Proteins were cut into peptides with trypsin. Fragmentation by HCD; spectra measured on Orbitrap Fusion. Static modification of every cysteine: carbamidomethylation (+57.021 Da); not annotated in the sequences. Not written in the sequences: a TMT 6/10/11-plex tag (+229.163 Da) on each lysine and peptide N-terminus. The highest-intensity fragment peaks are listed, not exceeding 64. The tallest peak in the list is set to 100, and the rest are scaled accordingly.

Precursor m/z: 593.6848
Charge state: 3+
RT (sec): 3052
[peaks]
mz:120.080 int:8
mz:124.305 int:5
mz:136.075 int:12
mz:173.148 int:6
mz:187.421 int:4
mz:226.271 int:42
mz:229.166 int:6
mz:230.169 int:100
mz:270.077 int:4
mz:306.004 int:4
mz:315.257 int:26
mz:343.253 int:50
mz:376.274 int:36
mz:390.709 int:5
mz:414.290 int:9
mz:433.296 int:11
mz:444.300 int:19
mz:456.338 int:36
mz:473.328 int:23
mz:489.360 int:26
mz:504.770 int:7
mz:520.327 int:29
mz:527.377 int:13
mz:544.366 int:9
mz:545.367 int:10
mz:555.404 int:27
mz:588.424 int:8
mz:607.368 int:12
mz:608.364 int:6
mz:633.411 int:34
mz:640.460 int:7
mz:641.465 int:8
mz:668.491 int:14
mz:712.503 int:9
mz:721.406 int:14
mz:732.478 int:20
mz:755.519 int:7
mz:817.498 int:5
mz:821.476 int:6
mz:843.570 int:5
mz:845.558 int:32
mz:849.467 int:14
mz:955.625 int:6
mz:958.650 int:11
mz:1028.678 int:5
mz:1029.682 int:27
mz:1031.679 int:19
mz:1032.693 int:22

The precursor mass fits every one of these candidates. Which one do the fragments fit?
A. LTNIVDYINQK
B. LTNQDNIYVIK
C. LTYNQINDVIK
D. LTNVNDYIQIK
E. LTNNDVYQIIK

C = LTYNQINDVIK. The matched b and y ions number 3 for A, 5 for B, 9 for C, 4 for D and 4 for E.

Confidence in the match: confident
Fragment annotation:
mz,ion
136.075,Imm-Y
230.169,tag ion
315.257,a1+
343.253,b1+
376.274,y1+
444.300,b2+
489.360,y2+
588.424,y3+
607.368,b3+
721.406,b4+
817.498,y5+
849.467,b5+